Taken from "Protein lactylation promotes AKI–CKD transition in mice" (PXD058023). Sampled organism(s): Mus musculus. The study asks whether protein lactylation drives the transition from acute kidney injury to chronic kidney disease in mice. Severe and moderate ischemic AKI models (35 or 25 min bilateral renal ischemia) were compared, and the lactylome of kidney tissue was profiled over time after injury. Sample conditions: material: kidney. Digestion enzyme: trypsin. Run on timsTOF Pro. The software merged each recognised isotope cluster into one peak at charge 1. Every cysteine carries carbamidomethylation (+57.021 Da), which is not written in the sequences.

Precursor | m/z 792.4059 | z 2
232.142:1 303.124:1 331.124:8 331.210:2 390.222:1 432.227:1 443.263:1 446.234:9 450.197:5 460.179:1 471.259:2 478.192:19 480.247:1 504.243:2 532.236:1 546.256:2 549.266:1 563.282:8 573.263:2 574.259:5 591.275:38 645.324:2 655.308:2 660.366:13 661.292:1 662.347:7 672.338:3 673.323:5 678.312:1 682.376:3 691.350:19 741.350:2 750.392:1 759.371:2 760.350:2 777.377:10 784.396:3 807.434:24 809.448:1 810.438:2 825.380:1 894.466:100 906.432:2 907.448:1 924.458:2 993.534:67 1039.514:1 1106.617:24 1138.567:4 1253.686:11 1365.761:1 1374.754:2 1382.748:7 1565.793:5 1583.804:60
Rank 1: SDQFLVSFK(+86.04)DVGR (confidence 0.90)
Monoisotopic mass: 1582.7991 Da | Bond coverage: 9 of 12 | Protein: ATP synthase F(1) complex subunit gamma, mitochondrial (Atp5f1c, Q91VR2) | Protein positions: 146-158 | Precursor neutral mass: 1582.797 Da | Order not fixed by the main ion series: S1-Q3, G12-R13
Annotation: y7 = 894.466, y8 = 993.534, prec = 1583.804, b5 = 591.275, y9 = 1106.617, y6 = 807.434, b4 = 478.192, y5 = 660.366, y10 = 1253.686, b7 = 777.377, y4 = 446.234, b3 = 331.124, a5 = 563.282, b6-NH3 = 673.323, a4 = 450.197, b9 = 1138.567, b6-H2O = 672.338, y11-H2O^2+ = 682.376, b8-H2O = 906.432, y3 = 331.210, b5-H2O = 573.263, int. DQFL = 504.243, b7-H2O = 759.371, b7-NH3 = 760.350, y2 = 232.142, b4-H2O = 460.179